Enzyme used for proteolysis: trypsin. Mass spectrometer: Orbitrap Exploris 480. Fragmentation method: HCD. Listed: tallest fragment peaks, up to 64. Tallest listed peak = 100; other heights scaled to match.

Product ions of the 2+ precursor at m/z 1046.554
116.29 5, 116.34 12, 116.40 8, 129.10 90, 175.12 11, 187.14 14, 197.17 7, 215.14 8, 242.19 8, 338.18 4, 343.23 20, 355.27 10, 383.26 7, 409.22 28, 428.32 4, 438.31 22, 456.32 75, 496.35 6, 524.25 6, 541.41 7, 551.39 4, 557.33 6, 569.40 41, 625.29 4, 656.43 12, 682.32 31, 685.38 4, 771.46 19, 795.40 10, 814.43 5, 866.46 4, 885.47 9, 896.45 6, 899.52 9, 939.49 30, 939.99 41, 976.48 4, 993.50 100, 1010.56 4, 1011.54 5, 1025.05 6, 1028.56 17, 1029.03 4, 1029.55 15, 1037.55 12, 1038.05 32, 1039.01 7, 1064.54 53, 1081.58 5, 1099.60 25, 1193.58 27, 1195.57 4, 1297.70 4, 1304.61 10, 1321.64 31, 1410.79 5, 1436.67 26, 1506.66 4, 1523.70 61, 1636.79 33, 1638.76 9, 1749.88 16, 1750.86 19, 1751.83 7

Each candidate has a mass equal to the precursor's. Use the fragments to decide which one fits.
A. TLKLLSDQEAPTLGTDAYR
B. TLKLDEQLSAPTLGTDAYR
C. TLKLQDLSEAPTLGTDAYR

A
Matched fragment ions of the b and y series: 27 for A, 20 for B and 22 for C.

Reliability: 0.99
Peak assignments: 993.50 -> y9, 456.32 -> b4, 1523.70 -> y14, 1064.54 -> y10, 939.99 -> y17(2+) M+1, 569.40 -> b5, 1636.79 -> y15, 1038.05 -> precursor-NH3(2+), 1321.64 -> y12, 682.32 -> y6, 939.49 -> y17(2+), 409.22 -> y3, 1193.58 -> y11, 1436.67 -> y13, 1099.60 -> b10, 438.31 -> b4-H2O, 343.23 -> b3, 771.46 -> b7, 1028.56 -> b9, 187.14 -> a2, 1037.55 -> precursor-H2O(2+), 656.43 -> b6, 175.12 -> y1, 795.40 -> y7, 1304.61 -> y12-NH3, 355.27 -> int LKL, 899.52 -> b8, 215.14 -> b2, 242.19 -> int LK, 541.41 -> a5, 524.25 -> y4, 896.45 -> y8, 1410.79 -> b13, 1081.58 -> b10-H2O, 1011.54 -> b9-NH3, 338.18 -> y2, 625.29 -> y5, 1297.70 -> b12, 976.48 -> y9-NH3, 428.32 -> a4, 551.39 -> b5-H2O, 1010.56 -> b9-H2O